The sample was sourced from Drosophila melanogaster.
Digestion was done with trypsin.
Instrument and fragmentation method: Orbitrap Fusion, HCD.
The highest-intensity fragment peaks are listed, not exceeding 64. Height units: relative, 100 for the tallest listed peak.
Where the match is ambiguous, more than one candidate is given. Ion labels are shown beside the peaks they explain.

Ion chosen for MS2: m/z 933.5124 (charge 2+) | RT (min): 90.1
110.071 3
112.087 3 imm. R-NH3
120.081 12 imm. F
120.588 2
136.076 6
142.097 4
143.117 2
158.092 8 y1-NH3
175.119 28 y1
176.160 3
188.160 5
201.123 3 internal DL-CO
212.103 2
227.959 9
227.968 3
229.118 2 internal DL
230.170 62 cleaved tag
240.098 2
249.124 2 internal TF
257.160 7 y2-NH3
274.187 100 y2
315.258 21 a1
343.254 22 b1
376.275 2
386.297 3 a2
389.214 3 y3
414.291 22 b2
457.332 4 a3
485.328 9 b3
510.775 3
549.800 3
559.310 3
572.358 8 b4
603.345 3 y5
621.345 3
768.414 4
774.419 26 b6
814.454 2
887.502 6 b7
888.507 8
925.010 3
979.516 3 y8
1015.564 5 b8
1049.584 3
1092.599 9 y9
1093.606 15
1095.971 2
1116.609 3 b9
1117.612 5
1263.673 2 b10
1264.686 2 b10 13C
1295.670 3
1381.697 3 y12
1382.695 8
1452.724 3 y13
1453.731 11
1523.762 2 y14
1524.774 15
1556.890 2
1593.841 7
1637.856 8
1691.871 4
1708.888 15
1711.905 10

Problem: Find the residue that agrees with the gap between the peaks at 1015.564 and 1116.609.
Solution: The residue mass of threonine (T) is 101.048, which matches the gap of 101.045.

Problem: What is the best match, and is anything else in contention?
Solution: [TMT6plex]-LAASSDLQTFLTDVR
Est. probability: 99%

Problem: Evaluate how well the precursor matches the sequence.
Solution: The m/z calculates to 933.5121, so the error is +0.3 ppm.

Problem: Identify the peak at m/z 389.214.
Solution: The ion y3 accounts for m/z 389.214: the last 3 residues (DVR), charge 1+.

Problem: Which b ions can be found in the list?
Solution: b1, b2, b3, b4, b6, b7, b8, b9 and b10.

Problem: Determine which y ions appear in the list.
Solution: y1, y2, y3, y5, y8, y9, y12, y13 and y14.